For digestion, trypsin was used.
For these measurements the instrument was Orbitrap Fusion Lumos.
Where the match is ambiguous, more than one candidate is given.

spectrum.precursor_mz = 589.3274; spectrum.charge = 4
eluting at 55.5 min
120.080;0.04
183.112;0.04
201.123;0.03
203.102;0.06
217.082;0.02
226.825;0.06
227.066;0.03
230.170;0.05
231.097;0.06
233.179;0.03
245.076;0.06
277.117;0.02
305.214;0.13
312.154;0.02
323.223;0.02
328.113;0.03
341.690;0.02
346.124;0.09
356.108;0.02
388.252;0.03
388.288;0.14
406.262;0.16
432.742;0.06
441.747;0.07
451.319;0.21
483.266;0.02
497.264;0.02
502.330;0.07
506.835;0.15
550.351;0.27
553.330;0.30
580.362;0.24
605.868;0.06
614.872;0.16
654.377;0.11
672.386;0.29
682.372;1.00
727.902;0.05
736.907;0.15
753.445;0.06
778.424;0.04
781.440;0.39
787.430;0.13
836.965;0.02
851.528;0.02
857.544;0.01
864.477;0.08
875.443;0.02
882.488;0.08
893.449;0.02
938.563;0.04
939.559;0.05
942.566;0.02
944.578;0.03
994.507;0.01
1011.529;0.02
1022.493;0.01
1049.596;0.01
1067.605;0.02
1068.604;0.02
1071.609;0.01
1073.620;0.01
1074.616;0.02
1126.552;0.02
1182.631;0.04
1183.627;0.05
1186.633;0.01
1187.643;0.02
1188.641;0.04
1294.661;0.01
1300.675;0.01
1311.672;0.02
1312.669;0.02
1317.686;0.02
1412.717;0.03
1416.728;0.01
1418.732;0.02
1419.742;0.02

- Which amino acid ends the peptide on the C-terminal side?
  Lysine, written K.

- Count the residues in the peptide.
  Length: 12 residues.

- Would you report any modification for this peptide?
  Yes, it carries a TMTpro tag on the N-terminus, a TMTpro tag on K10 and a TMTpro tag on K12.

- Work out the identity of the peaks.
  451.319 [y1 +K[TMTpro]], 580.362 [y2 +E], 506.835 [y3^2+ +K[TMTpro]], 550.351 [y4^2+ +S], 614.872 [y5^2+ +E], 672.386 [y6^2+ +D], 736.907 [y7^2+ +E], 787.430 [y8^2+ +T], 836.965 [y9^2+ +V], 406.262 [b1 +[TMTpro]-T], 553.330 [b2 +F], 682.372 [b3 +E], 781.440 [b4 +V], 882.488 [b5 +T], 1011.529 [b6 +E], 1126.552 [b7 +D], 605.868 [y5-18^2+], 727.902 [y7-18^2+], 778.424 [y8-18^2+], 864.477 [b5-18], 654.377 [a3], 753.445 [a4], 183.112 [internal-VT-18], 201.123 [internal-VT], 203.102 [internal-TE-28], 217.082 [internal-ES], 227.066 [internal-ED-18], 231.097 [internal-TE], 245.076 [internal-ED], 277.117 [internal-FE], 328.113 [internal-TED-18], 346.124 [internal-TED], 120.080 [imm. F], 305.214 [cleaved tag]

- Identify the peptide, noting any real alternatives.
  [TMTpro]-TFEVTEDESK[TMTpro]EK[TMTpro]
Confidence: 0.99
Could also be: none found